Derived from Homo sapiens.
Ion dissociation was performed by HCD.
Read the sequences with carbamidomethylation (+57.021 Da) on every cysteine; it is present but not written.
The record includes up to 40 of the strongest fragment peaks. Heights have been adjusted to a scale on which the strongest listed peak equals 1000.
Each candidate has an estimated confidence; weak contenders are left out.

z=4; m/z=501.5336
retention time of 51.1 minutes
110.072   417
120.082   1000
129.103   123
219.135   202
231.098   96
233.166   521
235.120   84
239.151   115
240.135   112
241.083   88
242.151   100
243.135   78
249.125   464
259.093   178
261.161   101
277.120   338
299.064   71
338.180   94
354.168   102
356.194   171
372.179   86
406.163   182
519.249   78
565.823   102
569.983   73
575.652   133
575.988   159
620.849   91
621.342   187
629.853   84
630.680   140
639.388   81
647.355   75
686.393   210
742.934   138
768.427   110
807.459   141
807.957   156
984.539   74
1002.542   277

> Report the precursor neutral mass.
A neutral mass of 2002.105 Da follows from (m/z − 1.00728) × 4.

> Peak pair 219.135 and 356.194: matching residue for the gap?
The difference is 137.059, which corresponds to histidine (H), residue mass 137.059.

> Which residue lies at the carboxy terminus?
Leucine or isoleucine (L/I)

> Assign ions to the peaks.
219.14 = y2, 356.19 = y3, 639.39 = y6, 768.43 = y7, 1002.54 = y9, 565.82 = y10^2, 629.85 = y11^2, 686.39 = y12^2, 742.93 = y13^2, 807.46 = y14^2, 630.68 = y16^3, 261.16 = b2, 519.25 = b4, 338.18 = y3-H2O, 620.85 = y11-H2O^2, 621.34 = y11-NH3^2, 984.54 = b8-NH3, 233.17 = a2, 231.10 = int(EE-CO), 235.12 = int(PH), 241.08 = int(EE-H2O), 242.15 = int(LQ), 243.14 = int(EL), 249.13 = int(FE-CO), 259.09 = int(EE), 277.12 = int(FE), 354.17 = int(EEL-H2O), 372.18 = int(EEL), 406.16 = int(FEE), 647.36 = int(PHEGII), 110.07 = H immonium, 120.08 = F immonium, 807.96 = y14^2+i

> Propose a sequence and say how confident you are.
LFEELLQKPHEGIIHSL (confident, 99%)